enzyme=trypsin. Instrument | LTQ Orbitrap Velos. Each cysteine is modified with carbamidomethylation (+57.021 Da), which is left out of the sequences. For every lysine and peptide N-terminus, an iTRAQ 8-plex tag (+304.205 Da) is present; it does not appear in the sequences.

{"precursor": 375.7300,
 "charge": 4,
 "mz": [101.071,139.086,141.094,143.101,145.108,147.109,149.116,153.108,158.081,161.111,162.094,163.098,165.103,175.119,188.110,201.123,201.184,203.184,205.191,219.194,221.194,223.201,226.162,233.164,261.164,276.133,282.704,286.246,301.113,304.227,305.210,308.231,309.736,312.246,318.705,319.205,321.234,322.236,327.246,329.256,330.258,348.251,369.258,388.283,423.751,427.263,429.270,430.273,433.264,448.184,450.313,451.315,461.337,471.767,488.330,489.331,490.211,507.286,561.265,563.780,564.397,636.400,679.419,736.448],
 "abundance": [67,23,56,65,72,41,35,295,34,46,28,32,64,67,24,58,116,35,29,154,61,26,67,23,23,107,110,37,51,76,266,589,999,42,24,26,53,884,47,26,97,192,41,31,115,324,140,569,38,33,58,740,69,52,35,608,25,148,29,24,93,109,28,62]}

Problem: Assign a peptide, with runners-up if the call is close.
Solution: ALFQGDLK (prob. 0.99)

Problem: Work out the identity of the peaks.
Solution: 101.071 immonium Q; 226.162 y1++; 282.704 y2++; 301.113 internal-QGD; 305.210 whole tag; 348.251 a1+; 423.751 y5-H2O++; 448.184 internal-FQGD; 451.315 y1+; 461.337 a2+; 489.331 b2+; 564.397 y2+; 636.400 b3+; 679.419 y3+; 736.448 y4+

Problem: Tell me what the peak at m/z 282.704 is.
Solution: The peak at m/z 282.704 is y2++: the last 2 residues (LK), charge 2+.